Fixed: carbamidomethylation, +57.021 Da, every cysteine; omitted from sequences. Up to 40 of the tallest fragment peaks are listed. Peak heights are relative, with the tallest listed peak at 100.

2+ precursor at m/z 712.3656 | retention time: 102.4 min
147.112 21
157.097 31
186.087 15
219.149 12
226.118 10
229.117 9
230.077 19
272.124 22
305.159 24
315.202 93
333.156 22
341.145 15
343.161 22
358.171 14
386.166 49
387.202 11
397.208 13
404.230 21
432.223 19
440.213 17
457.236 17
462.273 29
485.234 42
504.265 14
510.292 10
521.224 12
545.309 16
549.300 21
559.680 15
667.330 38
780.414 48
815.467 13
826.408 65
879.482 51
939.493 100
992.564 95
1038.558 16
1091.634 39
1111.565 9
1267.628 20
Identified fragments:
147.112  y(1) +K
315.202  y(3) +PA
462.273  y(4) +F
549.300  y(5) +S
826.408  y(7) +NY
939.493  y(8) +I
1038.558  y(9) +V
1267.628  y(11) +DN
157.097  b(1) +[+43.0058]-L
272.124  b(2) +D
386.166  b(3) +N
485.234  b(4) +V
358.171  a(3)
457.236  a(4)
230.077  internal DN
Potential peptides:
  [+43.0058]-LDNVINYSFPAK - 99%
Backbone bonds with an ion: 9 of 11
From protein: ATP-dependent RNA helicase DDX54 (DDX54, Q8TDD1)
Order not fixed by the main ion series: N6-Y7, P10-A11

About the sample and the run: The material is from Homo sapiens. Conditions of this sample: strain: NB4; material: cells; medium: RPMI-1640; method: label-free nanoLC-MS/MS, Q Exactive, Top10 HCD. Fragmentation used: HCD.